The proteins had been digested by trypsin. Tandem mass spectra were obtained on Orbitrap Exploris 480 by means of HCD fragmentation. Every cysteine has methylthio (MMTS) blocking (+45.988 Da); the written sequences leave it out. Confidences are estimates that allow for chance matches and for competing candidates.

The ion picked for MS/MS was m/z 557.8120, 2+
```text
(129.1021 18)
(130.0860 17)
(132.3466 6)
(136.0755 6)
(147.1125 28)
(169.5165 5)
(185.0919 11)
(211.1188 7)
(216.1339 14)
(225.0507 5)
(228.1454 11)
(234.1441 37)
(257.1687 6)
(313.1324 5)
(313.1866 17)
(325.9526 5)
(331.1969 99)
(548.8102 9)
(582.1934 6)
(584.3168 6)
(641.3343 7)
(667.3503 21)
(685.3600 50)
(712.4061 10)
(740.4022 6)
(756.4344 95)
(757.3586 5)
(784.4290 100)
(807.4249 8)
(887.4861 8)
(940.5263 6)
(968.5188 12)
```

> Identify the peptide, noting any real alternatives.
* ARPTSATVPSK | almost certain, 99%

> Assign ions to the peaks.
147.1125	y(1)
234.1441	y(2)
331.1969	y(3)
887.4861	y(9)
228.1454	b(2)
584.3168	b(6)
685.3600	b(7)
784.4290	b(8)
968.5188	b(10)
129.1021	y(1)-H2O
130.0860	y(1)-NH3
216.1339	y(2)-H2O
313.1866	y(3)-H2O
211.1188	b(2)-NH3
667.3503	b(7)-H2O
756.4344	a(8)
548.8102	precursor-H2O^2
185.0919	int PS

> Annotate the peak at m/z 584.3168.
Ion b(6) is the peak at m/z 584.3168: the first 6 residues (ARPTSA), charge 1+.

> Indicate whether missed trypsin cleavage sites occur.
It has none.